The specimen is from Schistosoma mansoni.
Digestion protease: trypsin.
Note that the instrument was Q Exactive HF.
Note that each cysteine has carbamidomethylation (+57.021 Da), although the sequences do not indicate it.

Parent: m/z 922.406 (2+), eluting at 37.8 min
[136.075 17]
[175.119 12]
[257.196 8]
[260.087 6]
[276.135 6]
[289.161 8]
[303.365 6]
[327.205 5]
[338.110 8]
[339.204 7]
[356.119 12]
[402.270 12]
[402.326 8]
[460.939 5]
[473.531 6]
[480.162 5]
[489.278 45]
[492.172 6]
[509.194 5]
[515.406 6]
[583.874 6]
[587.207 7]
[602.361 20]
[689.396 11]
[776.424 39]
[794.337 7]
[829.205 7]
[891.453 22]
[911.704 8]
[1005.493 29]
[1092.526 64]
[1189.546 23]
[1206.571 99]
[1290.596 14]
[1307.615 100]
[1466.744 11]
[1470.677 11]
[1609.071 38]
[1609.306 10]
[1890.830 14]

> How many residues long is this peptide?
The peptide is 18 residues long.

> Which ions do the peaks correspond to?
136.075 = imm(Y) | 175.119 = y1 | 260.087 = internal-SGD | 289.161 = y2 | 356.119 = b5-H2O | 489.278 = y4 | 602.361 = y5 | 689.396 = y6 | 776.424 = y7 | 891.453 = y8 | 1005.493 = y9 | 1092.526 = y10 | 1189.546 = y11-NH3 | 1206.571 = y11 | 1290.596 = y12-NH3 | 1307.615 = y12 | 1470.677 = y13

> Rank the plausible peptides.
GGSGDYTNSNDSSLSLNR
Conf.: secure